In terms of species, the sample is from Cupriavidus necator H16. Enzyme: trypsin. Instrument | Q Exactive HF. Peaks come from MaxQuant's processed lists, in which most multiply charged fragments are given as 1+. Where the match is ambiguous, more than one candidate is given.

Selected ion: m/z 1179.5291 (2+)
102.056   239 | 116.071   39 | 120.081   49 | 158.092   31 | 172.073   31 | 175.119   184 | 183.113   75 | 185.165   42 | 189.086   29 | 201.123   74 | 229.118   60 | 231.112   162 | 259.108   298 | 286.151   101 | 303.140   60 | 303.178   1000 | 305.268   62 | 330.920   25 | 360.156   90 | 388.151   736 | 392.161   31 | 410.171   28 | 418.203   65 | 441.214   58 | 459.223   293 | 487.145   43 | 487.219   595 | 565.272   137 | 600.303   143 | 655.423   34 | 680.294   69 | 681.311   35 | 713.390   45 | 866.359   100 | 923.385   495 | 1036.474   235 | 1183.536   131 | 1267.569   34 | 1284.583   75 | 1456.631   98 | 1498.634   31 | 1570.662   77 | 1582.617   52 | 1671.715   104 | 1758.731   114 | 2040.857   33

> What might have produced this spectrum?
{"[-17.0265]-QFEVLSTNGDTFLGGEDFDQR": "99%"}

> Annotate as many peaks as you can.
{"102.056": "immonium E", "120.081": "immonium F", "158.092": "y1-NH3", "172.073": "int NG", "175.119": "y1", "183.113": "int LS-H2O", "189.086": "int ST", "201.123": "int LS", "229.118": "int EV", "231.112": "a2", "259.108": "b2", "286.151": "y2-NH3", "303.178": "y2", "360.156": "a3", "388.151": "b3", "418.203": "y3", "459.223": "a4", "487.219": "b4", "565.272": "y4", "600.303": "b5", "680.294": "y5", "866.359": "y7", "923.385": "y8", "1036.474": "y9", "1183.536": "y10", "1267.569": "y11-NH3", "1284.583": "y11", "1456.631": "y13", "1570.662": "y14", "1671.715": "y15"}

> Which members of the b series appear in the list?
b2, b3, b4 and b5.

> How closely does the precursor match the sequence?
From the calculated m/z, 1179.5297, an error of -0.5 ppm follows.

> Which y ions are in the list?
y1, y2, y3, y4, y5, y7, y8, y9, y10, y11, y13, y14 and y15.